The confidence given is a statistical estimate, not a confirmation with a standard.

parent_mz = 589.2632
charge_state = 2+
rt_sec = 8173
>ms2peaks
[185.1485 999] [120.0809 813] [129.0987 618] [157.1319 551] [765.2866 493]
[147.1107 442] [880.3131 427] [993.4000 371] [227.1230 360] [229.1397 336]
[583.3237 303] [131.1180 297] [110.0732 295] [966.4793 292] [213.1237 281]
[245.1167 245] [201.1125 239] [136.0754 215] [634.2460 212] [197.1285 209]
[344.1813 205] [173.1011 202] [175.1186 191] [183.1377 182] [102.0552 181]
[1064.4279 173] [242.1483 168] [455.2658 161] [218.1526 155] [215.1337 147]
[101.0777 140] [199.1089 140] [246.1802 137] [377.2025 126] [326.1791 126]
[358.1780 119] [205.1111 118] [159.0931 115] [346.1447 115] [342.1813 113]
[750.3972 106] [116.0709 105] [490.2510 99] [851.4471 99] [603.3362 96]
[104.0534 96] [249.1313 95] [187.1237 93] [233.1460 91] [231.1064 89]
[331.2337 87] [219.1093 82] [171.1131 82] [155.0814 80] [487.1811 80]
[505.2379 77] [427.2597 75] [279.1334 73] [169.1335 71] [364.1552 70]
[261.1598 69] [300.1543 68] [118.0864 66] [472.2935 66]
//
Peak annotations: 175.1186 y1 +R, 487.1811 y3 +C[Methylthio]Y, 634.2460 y4 +F, 765.2866 y5 +M, 880.3131 y6 +D, 993.4000 y7 +L, 1064.4279 y8 +A, 157.1319 a2, 300.1543 int ALD, 104.0534 immonium M, 120.0809 immonium F, 136.0754 immonium Y
Candidate: LALDMFC[Methylthio]YR
Chance of being right: 99%
Alternatives: n/a
Mods: methylthio (MMTS) blocking on C7; Calculated mass: 1176.5130 Da; Matched intensity: 28%; Order not fixed by the main ion series: C7-Y8

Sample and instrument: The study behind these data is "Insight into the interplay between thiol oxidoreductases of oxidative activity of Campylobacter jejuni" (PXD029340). Species: Campylobacter jejuni subsp. jejuni 81116. Periplasmic extracts (TSE osmotic shock), TCA precipitation, TCEP reduction, MMTS blocking, trypsin digestion, Oasis SPE; nanoAcquity UPLC BEH C18 (160 min ACN gradient) coupled to Q Exactive; pooled samples also measured in three m/z ranges. Experimental condition: strain: 81116; genome: CP000814; material: cells; extract: periplasmic proteins (osmotic shock, TCA precipitation); medium: BHI with 5% fetal bovine serum; time: 16-18 h; setting: microaerobic, 37 °C. The peptides result from digestion with trypsin. The instrument was Q Exactive.